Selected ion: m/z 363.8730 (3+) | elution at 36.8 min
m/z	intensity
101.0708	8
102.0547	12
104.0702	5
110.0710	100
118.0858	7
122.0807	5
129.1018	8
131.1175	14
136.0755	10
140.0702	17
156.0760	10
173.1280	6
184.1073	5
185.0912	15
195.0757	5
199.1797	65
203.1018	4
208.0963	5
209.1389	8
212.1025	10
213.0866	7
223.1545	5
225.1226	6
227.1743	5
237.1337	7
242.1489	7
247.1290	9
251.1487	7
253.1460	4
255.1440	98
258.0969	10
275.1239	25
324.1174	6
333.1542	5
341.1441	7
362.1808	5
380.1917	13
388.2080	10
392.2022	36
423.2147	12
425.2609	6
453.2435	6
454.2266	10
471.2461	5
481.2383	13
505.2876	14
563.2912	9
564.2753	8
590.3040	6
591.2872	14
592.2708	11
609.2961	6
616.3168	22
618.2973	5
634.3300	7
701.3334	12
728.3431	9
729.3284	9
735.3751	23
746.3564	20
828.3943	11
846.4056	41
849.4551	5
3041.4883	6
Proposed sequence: LIQTELHHV
Probability correct: 99%
Other candidates: none found
PTMs: none; Theoretical neutral mass: 1088.5978 Da; Precursor mass error: -0.6 ppm; Share of listed intensity explained: 63%; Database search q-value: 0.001; Protein match: Rho guanine nucleotide exchange factor 2 (ARHGEF2, Q92974); Residues the ladder does not order: none
Ion assignments: 110.07 -> imm. H, 255.14 -> y2, 199.18 -> a2, 846.41 -> y7-NH3, 392.20 -> y3, 275.12 -> int HH, 735.38 -> y6, 616.32 -> y5-H2O, 505.29 -> y4, 380.19 -> int ELH, 481.24 -> int TELH, 102.05 -> imm. E, 423.21 -> y7-H2O++, 388.21 -> int LHH, 247.13 -> int HH-CO, 101.07 -> imm. Q, 242.15 -> int IQ, 251.15 -> int LH, 634.33 -> y5, 118.09 -> y1, 237.13 -> y2-H2O, 362.18 -> int ELH-H2O, 223.15 -> int LH-CO, 227.17 -> b2, 253.15 -> y4++

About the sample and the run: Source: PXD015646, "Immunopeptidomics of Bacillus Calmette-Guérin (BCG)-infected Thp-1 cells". The study looks for mycobacterial peptides presented by HLA molecules on THP-1 macrophages infected with BCG, to find new tuberculosis vaccine antigens. HLA class I (W6/32) peptides were eluted from infected cells under several conditions (live or heat-killed BCG, with or without IFN-gamma plus anti-IL10, harvested at 1 or 7 days). Each sample was split into two HPLC fraction pools. No protease was used to prepare these peptides. Mass spectrometer: Orbitrap Fusion Lumos.